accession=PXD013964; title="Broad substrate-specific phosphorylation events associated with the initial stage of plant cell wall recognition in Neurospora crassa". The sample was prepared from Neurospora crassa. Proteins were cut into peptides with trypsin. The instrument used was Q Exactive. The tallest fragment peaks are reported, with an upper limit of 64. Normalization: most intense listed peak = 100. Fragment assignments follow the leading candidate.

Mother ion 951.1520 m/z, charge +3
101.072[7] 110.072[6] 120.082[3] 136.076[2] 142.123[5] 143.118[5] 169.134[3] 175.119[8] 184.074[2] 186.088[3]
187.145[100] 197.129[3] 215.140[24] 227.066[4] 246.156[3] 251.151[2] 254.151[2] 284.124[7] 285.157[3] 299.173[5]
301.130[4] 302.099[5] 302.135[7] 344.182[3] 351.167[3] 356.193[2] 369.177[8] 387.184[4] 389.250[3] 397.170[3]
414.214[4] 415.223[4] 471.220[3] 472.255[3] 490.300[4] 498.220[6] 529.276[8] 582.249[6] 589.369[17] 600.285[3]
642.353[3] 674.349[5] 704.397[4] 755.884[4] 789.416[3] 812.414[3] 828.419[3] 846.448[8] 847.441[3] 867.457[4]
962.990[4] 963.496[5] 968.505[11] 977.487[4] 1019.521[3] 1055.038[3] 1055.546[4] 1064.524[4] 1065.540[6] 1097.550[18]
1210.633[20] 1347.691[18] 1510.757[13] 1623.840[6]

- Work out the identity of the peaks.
  y1 +R	175.119
y3 +TI	389.250
y4 +T	490.300
y5 +V	589.369
y6 +D	704.397
y7 +Y	867.457
y8 +T	968.505
y9 +E	1097.550
y10 +L	1210.633
y11 +H	1347.691
y11²⁺	674.349
y12 +Y	1510.757
y12²⁺	755.884
y13 +I	1623.840
y13²⁺	812.414
y16²⁺ +SDV	962.990
y17²⁺ +L	1019.521
y18²⁺ +A	1055.038
b2 +TI	215.140
b3 +E	344.182
b2-H2O	197.129
b5-H2O	498.220
a2	187.145
int. NA	186.088
int. HL	251.151
int. SDV-H2O	284.124
int. GLN	285.157
int. LNA	299.173
int. YH	301.130
int. EDG	302.099
int. SDV	302.135
int. GLNA	356.193
int. IYH	414.214
immonium H	110.072
immonium Y	136.076
y16²⁺ isotope	963.496
y18²⁺ isotope	1055.546

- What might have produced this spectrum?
  TIEDGLNALSDVIYHLETYDVTTIR
Posterior probability: 0.99

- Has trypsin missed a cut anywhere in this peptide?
  No.

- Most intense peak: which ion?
  At m/z 187.145: a2, corresponding to the first 2 residues (TI), charge 1+, minus CO.